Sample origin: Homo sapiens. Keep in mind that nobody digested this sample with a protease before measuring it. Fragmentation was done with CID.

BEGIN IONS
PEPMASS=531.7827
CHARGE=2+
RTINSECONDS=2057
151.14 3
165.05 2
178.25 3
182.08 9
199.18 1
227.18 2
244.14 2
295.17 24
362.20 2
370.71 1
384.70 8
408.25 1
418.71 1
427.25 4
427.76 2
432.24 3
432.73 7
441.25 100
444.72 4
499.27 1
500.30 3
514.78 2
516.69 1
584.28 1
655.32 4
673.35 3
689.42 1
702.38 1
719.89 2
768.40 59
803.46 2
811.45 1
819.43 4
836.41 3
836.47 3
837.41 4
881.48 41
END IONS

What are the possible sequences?
1) SRPENAIIY (confident)

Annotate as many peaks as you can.
441.25 is b8++; 768.40 is b7; 881.48 is b8; 295.17 is y2; 182.08 is y1; 384.70 is b7++; 432.73 is b8-NH3++; 819.43 is y7; 655.32 is b6; 432.24 is b8-H2O++; 227.18 is int(II); 244.14 is b2; 584.28 is b5; 199.18 is int(II-CO); 408.25 is y3

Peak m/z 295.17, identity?
You are looking at y2 at m/z 295.17, which corresponds to the last 2 residues (IY), charge 1+.